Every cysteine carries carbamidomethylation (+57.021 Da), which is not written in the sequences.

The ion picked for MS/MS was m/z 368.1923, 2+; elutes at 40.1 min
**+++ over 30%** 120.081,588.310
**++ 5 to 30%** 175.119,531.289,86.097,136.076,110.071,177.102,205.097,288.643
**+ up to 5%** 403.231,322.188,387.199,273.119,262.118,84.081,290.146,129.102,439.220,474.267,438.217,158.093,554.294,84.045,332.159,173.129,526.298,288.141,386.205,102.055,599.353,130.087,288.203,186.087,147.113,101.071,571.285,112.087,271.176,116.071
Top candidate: FGGALDR, 99%
Chemical formula: C32H50N10O10; Calculated monoisotopic mass: 734.3711 Da; Precursor error: -1.5 ppm; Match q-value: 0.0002; Organism: Bombyx mori
Annotation:
86.10,imm(L/I)
112.09,imm(R-NH3)
120.08,imm(F)
158.09,y1-NH3
175.12,y1
177.10,a2
186.09,int. GGA
205.10,b2
262.12,b3
273.12,y2-NH3
290.15,y2
386.21,y3-NH3
403.23,y3
474.27,y4
531.29,y5
571.29,y6-NH3
588.31,y6

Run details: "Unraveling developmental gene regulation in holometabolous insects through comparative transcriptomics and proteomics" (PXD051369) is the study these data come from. The sample was obtained from Bombyx mori. The sample: material: whole animal; time: egg, freshly laid (white); stage: egg. Cleaved with trypsin. For these measurements the instrument was Orbitrap Exploris 480 and fragmentation was done by HCD.